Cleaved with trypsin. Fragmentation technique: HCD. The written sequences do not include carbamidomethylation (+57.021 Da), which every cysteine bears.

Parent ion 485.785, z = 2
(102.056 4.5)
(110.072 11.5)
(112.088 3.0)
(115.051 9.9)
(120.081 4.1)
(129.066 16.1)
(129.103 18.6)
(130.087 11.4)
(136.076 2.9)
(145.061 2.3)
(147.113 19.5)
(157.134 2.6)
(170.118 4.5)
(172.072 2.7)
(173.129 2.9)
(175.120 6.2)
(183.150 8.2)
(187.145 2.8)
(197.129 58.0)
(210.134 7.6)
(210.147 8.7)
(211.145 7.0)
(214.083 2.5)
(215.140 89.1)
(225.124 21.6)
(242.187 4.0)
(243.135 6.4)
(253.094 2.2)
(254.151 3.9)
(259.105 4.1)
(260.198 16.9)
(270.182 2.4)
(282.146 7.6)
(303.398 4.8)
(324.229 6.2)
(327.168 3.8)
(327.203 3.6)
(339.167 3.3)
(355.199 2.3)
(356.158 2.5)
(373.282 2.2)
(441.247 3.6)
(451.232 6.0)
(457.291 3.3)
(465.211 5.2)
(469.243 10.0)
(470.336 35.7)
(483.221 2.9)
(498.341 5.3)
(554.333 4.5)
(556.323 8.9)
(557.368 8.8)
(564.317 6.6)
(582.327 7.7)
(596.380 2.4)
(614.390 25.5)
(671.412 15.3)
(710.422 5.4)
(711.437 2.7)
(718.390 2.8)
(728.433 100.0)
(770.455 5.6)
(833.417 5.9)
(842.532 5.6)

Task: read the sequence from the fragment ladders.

Precursor record: m/z 485.785 | charge 2+ | neutral mass 969.555 Da.

The y ions, taken from the C-terminus, build up from water plus a proton (19.018):
y1 147.113: +128.095 = K
y2 260.198: +113.085 = L/I
y3 373.282: +113.084 = L/I
y4 470.336: +97.054 = P
y5 557.368: +87.032 = S
y6 614.390: +57.022 = G
y7 671.412: +57.022 = G
y8 728.433: +57.021 = G
Taking the last y ion from MH+ leaves 242.13 = a mass that would fit E + L/I, or K + N

Combined: [242.13 Da]GGGSPLLK. These steps give only the mass of each gap. Mass does not tell L from I, so L stands for either.

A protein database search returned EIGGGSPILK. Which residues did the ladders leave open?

The gap of 242.13 is EI, calculated 242.127.
Peptide mass: 969.549 Da (calculated).

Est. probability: 0.99
Peak labels: 102.056 a1, 115.051 internal GG, 129.103 y1-H2O, 130.087 y1-NH3, 145.061 internal GS, 147.113 y1, 172.072 internal GGG, 183.150 internal PI-CO, 211.145 internal PI, 215.140 a2, 225.124 b2-H2O, 242.187 y2-H2O, 243.135 b2, 259.105 internal GGGS, 260.198 y2, 270.182 y5-H2O++, 282.146 b3-H2O, 324.229 internal PIL, 327.203 y7-H2O++, 339.167 b4-H2O, 355.199 internal GSPI, 373.282 y3, 470.336 y4, 483.221 b6-H2O, 557.368 y5, 596.380 y6-H2O, 614.390 y6, 671.412 y7, 710.422 y8-H2O, 728.433 y8